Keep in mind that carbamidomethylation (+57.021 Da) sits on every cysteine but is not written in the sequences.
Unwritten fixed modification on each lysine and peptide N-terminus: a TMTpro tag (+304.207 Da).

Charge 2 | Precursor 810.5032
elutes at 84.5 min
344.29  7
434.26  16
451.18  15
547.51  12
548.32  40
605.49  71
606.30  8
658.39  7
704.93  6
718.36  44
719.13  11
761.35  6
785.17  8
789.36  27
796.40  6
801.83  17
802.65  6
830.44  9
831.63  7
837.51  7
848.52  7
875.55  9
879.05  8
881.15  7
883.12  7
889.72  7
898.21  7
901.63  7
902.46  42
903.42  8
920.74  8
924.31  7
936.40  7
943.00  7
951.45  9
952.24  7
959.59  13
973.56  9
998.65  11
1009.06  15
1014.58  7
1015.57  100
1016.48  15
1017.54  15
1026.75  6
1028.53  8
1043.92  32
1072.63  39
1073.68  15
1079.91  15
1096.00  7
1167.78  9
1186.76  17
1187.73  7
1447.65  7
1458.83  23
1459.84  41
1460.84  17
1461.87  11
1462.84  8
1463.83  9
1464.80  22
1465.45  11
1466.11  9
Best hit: ELNQLLGPK (0.99)
Formula: C61[13C]14H128N14[15N]4O20
Calculated mass: 1618.9903 Da
Mass error: +0.9 ppm
Share of listed intensity explained: 52%
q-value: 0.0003
Taxon: Mus musculus
Neutral mass: 1618.992 Da
Ion assignments:
- 451.18: y1
- 548.32: y2
- 605.49: y3
- 718.36: y4
- 959.59: y6
- 1073.68: y7
- 1186.76: y8
- 434.26: b1
- 547.51: b2
- 789.36: b4
- 902.46: b5
- 1015.57: b6
- 1072.63: b7
- 998.65: b6-17
- 761.35: a4
- 606.30: y3 13C
- 903.42: b5 13C
- 1016.48: b6 13C
- 1187.73: y8 13C

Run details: Species of origin: Mus musculus. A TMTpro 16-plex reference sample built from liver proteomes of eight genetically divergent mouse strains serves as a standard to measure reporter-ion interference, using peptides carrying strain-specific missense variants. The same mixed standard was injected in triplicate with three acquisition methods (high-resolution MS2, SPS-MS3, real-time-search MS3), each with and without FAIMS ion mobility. The sample: material: liver; mixed channels: liver from 8 mouse strains (129S1/SvImJ, A/J, C57BL/6J, CAST/EiJ, NOD/ShiLtJ, NZO/HlLtJ, PWK/PhJ, WSB/EiJ). Proteolytic enzyme: trypsin. Instrument = Orbitrap Eclipse; fragmentation = CID. Fragments were measured at unit resolution, so match them within 0.5 m/z.